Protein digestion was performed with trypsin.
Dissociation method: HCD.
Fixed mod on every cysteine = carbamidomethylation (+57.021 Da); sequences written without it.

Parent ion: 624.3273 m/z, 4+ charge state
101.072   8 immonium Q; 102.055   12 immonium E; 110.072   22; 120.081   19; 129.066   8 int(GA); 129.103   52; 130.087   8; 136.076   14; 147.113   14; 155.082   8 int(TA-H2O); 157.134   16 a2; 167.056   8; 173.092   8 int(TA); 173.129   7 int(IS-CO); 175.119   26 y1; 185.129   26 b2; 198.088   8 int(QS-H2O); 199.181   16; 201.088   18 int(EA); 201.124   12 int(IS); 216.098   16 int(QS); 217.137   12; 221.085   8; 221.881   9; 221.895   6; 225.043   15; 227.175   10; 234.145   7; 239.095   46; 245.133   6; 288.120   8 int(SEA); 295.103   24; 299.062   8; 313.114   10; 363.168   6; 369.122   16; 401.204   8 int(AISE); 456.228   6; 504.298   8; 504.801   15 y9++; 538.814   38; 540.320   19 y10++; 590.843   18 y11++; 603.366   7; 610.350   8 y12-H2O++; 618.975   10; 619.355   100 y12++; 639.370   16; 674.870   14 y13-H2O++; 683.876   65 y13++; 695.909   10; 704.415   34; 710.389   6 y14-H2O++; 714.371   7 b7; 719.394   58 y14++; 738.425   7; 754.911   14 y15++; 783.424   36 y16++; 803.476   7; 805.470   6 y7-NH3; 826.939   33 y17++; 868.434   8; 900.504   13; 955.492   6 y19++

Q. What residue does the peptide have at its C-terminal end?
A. That is arginine (R).

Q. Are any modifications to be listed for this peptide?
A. No modification to report.

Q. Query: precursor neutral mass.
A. Taking the proton mass 1.00728 off the m/z and then multiplying by 4 gives 2493.280 Da.

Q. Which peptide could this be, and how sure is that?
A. IAISEAEQSGAAEGTASVSPRPPIR 99%

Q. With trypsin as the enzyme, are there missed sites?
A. None were missed.

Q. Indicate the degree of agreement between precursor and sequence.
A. That is an error of -0.9 ppm, since the calculated m/z is 624.3279.

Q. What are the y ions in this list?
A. y1, y9, y10, y11, y12, y13, y14, y15, y16, y17 and y19.